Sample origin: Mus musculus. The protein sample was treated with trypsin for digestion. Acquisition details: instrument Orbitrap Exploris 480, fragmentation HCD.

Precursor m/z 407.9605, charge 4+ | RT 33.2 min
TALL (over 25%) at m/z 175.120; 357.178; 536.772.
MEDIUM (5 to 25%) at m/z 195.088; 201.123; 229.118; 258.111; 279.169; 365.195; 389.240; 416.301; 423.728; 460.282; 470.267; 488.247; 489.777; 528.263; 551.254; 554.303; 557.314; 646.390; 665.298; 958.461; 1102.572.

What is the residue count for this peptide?
It contains 13 residues.

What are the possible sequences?
VEQLSPEEEEKRR [almost certain]

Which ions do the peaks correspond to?
175.120 is y1, 201.123 is a2, 229.118 is b2, 258.111 is internal-EQ, 357.178 is b3, 423.728 is y6²⁺, 470.267 is b4, 488.247 is y7²⁺, 528.263 is y8-NH3²⁺, 536.772 is y8²⁺, 958.461 is y7-NH3

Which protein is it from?
Protein c-Fos (Fos, P01101), residues 129 to 141.